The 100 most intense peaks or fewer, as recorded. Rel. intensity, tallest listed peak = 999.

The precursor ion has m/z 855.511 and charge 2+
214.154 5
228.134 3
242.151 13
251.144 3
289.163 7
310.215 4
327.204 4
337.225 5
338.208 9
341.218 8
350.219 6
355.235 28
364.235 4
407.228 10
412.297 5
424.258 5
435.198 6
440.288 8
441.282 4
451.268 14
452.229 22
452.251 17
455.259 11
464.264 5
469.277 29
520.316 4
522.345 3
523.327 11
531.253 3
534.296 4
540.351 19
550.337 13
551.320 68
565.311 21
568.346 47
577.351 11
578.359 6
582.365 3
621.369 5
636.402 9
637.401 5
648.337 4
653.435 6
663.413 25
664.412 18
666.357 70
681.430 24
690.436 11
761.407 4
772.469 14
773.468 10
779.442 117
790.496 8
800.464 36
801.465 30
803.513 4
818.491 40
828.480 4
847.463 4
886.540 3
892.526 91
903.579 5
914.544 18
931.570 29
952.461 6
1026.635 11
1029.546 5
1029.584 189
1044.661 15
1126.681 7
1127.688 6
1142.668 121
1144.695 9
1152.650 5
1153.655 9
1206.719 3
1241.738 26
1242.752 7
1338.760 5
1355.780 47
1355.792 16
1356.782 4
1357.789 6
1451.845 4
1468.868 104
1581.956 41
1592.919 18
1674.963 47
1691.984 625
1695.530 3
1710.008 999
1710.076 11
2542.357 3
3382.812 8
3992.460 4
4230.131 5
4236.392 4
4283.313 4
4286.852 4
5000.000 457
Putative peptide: QLLNVLHIITLYNR
Estimated confidence: 99%
Modified residues: none | Calculated mass: 1708.9988 Da | Matched intensity: 61% | Cleavages seen: 12 of 13 | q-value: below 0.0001 | Precursor neutral mass: 1709.007 Da
Marked peaks: 1710.008: precursor, 1029.584: y8, 1142.668: y9, 779.442: y6, 1468.868: y12, 892.526: y7, 666.357: y5, 551.320: b5-NH3, 568.346: b5, 1355.780: y11, 1581.956: y13, 818.491: b7, 931.570: b8, 469.277: b4, 355.235: b3, 1241.738: y10, 663.413: b6-H2O, 681.430: b6, 452.229: y3, 565.311: y4, 540.351: a5, 914.544: b8-NH3, 664.412: b6-H2O iso1, 452.251: b4-NH3, 1044.661: b9, 451.268: b4-H2O, 242.151: b2, 550.337: b5-H2O, 338.208: b3-NH3, 341.218: internal-LLN, 790.496: a7, 440.288: internal-LLNV, 289.163: y2, 653.435: a6, 435.198: y3-NH3, 350.219: internal-VLH, 1357.789: y11 iso2, 337.225: b3-H2O, 464.264: internal-NVLH, 214.154: a2, 903.579: a8, 1338.760: y11-NH3, 621.369: y10^2+, 441.282: a4, 1356.782: y11 iso1, 327.204: internal-LNV, 1451.845: y12-NH3, 364.235: internal-LHI

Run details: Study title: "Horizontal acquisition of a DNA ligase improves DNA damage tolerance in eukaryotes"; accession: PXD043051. Sample origin: Adineta vaga. Sample details: material: whole animal soluble protein extract. The digest was prepared with trypsin. The instrument was timsTOF Pro.